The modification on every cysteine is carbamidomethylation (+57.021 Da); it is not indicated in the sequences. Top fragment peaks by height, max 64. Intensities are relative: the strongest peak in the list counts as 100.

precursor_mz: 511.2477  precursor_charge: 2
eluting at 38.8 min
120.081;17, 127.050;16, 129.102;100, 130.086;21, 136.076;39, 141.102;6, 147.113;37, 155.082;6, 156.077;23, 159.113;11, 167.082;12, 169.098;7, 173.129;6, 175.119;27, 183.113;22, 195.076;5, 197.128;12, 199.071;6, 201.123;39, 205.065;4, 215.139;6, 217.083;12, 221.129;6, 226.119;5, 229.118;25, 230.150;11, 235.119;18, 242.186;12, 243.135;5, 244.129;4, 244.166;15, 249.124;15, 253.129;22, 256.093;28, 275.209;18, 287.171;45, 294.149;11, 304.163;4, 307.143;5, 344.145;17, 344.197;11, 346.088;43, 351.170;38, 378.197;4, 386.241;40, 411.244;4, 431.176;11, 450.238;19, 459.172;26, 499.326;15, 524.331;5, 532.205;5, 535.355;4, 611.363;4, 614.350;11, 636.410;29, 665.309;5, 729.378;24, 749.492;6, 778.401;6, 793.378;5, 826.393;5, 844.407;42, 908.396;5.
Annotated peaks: 147.113: y1 | 294.149: y2 | 351.170: y3 | 450.238: y4 | 793.378: y7 | 908.396: y8 | 229.118: b2 | 344.145: b3 | 459.172: b4 | 129.102: y1-H2O | 130.086: y1-NH3 | 230.150: y2-CH4SO | 287.171: y3-CH4SO | 386.241: y4-CH4SO | 499.326: y5-CH4SO | 614.350: y6-CH4SO | 729.378: y7-CH4SO | 844.407: y8-CH4SO | 201.123: a2 | 431.176: a4 | 346.088: int. DDD
ID: IDDDIVGM(+15.99)K (very strong)
PTMs: oxidation on M8
Formula: C42H72N10O17S
Calculated mass: 1020.4798 Da
Observed mass: 1020.481 Da
Residues whose order the peaks leave open: none

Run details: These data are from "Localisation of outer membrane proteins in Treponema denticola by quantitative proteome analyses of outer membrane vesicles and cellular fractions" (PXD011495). Biological source: Treponema denticola ATCC 35405. Label-free proteomics of Treponema denticola outer membrane vesicles and cellular fractions to localise outer membrane proteins and lipoproteins. Whole cell samples are compared with other fractions across replicates. Conditions of this sample: strain: ATCC 35405. Enzyme: trypsin. Instrument = Q Exactive; fragmentation = HCD.